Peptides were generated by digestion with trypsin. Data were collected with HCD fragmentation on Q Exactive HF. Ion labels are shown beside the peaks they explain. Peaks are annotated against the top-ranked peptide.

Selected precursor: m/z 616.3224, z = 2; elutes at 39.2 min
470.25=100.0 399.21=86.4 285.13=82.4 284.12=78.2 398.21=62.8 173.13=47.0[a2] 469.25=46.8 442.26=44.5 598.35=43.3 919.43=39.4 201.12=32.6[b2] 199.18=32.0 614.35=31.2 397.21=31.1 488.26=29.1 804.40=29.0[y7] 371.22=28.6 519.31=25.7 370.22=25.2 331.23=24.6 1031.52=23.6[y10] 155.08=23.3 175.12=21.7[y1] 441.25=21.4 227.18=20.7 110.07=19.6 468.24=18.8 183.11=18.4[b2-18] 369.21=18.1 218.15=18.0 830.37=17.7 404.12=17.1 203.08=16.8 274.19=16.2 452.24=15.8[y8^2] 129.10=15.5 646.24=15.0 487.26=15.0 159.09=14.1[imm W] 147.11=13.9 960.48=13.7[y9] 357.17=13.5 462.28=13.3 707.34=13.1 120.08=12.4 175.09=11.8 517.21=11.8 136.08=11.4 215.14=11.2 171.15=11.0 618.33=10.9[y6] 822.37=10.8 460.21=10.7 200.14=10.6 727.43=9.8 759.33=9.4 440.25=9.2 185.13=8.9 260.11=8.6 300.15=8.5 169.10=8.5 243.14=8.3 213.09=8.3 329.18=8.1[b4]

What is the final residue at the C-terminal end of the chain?
That is arginine (R).

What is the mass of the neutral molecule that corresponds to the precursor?
1230.630 Da, i.e. (m/z − 1.00728) × 2.

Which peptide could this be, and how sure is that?
SIAGVWVEASGR, very high

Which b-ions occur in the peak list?
b2 and b4.